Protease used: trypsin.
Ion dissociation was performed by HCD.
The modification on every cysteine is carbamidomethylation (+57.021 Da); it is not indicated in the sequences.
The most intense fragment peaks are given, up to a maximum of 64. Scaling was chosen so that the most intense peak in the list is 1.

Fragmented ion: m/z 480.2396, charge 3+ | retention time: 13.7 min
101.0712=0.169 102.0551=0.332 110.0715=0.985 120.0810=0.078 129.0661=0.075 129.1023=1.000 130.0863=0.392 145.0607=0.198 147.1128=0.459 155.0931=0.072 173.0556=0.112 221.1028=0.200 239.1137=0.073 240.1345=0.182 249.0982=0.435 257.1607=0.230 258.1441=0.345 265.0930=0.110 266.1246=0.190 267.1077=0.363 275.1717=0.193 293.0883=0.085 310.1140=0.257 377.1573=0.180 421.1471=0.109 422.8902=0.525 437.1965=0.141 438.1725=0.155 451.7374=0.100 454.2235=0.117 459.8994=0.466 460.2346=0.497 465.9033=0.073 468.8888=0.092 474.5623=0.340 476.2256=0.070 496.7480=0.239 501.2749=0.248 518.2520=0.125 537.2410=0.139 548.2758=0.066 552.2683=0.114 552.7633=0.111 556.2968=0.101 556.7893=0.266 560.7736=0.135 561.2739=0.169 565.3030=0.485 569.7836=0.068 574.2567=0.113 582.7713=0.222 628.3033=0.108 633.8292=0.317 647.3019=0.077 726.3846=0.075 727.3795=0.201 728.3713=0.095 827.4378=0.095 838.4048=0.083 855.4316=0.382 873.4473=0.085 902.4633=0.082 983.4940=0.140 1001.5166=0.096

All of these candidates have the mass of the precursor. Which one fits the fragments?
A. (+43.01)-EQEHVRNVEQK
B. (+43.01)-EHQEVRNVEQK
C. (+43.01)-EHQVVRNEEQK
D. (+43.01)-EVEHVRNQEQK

The answer is C, (+43.01)-EHQVVRNEEQK.

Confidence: 99%
Peak assignments: 147.11 y1 +K, 275.17 y2 +Q, 647.30 y5 +NEE, 902.46 y7 +VR, 451.74 y7^2, 501.27 y8^2 +V, 565.30 y9^2 +Q, 633.83 y10^2 +H, 422.89 y10^3, 173.06 b1 +(+43.01)-E, 310.11 b2 +H, 438.17 b3 +Q, 537.24 b4 +V, 518.25 b8^2, 582.77 b9^2 +E, 129.10 y1-H2O, 130.09 y1-NH3, 257.16 y2-H2O, 258.14 y2-NH3, 556.30 y9-H2O^2, 556.79 y9-NH3^2, 421.15 b3-NH3, 574.26 b9-NH3^2, 145.06 a1, 474.56 parent-NH3^3, 266.12 internal-HQ, 101.07 Imm-Q, 102.06 Imm-E, 110.07 Imm-H